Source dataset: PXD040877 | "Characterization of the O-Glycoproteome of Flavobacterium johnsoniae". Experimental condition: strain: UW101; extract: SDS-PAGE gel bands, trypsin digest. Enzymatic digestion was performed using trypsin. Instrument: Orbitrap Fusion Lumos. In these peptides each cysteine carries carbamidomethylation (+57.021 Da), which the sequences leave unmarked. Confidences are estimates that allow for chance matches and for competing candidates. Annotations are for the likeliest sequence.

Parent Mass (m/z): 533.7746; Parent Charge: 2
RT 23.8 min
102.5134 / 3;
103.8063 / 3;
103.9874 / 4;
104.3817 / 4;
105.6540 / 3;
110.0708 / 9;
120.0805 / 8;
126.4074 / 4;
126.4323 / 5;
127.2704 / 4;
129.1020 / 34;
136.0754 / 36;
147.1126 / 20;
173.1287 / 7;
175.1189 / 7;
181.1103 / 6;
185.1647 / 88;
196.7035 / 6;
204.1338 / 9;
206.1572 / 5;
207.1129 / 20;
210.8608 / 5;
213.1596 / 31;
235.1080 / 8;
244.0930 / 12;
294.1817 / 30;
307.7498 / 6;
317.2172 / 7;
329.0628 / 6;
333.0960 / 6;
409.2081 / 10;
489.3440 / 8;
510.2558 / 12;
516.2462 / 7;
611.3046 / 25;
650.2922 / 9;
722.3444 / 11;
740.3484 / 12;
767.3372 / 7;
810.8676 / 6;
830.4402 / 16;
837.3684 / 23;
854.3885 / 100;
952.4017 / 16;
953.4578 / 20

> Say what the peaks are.
147.1126 (y1), 294.1817 (y2), 409.2081 (y3), 510.2558 (y4), 611.3046 (y5), 740.3484 (y6), 854.3885 (y7), 953.4578 (y8), 213.1596 (b2), 129.1020 (y1-H2O), 837.3684 (y7-NH3), 185.1647 (a2), 244.0930 (internal NE), 120.0805 (immonium F)

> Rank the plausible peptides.
IVNETTDFK [high]

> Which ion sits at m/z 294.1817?
The peak at m/z 294.1817 is assigned to y2, which represents the last 2 residues (FK), charge 1+.

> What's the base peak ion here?
The m/z 854.3885 peak is y7, meaning the last 7 residues (NETTDFK), charge 1+.

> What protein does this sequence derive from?
Dihydrofolate synthase/folylpolyglutamate synthase (Fjoh_0461, A5FMS8), residues 252 to 260.